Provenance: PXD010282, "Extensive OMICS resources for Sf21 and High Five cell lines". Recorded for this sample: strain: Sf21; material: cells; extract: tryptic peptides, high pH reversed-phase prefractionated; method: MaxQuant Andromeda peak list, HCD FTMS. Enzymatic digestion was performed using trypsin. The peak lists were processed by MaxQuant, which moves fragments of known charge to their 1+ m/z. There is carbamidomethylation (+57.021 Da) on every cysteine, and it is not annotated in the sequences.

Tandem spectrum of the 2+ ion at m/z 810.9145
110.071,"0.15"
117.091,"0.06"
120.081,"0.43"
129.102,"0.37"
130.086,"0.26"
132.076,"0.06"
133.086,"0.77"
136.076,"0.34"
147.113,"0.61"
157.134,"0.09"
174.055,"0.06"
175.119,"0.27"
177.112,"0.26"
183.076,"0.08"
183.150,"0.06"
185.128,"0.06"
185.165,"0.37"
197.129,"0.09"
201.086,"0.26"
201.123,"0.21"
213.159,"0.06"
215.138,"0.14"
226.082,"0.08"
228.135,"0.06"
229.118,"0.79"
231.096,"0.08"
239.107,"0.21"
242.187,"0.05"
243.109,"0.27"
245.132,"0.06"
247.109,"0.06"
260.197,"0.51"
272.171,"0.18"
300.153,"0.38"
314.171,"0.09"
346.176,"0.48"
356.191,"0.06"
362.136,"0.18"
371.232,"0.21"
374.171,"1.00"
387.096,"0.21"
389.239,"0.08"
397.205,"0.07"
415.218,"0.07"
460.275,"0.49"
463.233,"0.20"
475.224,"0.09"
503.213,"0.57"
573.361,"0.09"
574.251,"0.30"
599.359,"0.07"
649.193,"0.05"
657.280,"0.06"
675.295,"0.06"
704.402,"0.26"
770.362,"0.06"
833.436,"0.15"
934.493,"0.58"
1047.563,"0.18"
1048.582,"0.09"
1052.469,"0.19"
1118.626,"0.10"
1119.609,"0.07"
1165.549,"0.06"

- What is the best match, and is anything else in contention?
  [-17.0265]-QYVEALTEMIAELK
Conf.: confident
Also possible: none in contention

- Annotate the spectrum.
  y(1)-H2O at 129.102, y(1)-NH3 at 130.086, imm. Y at 136.076, y(1) at 147.113, internal AL-CO at 157.134, internal EA-H2O at 183.076, internal AL at 185.128, internal LT-H2O at 197.129, internal EA at 201.086, internal VE-CO at 201.123, internal LT at 215.138, internal VE at 229.118, internal TE at 231.096, y(2)-H2O at 242.187, internal MI at 245.132, a(2) at 247.109, y(2) at 260.197, internal VEA at 300.153, internal EAL at 314.171, a(3) at 346.176, internal TEM at 362.136, y(3)-H2O at 371.232, b(3) at 374.171, y(3) at 389.239, internal EALT at 415.218, y(4) at 460.275, internal LTEM at 475.224, b(4) at 503.213, y(5) at 573.361, b(5) at 574.251, y(6) at 704.402, y(7) at 833.436, y(8) at 934.493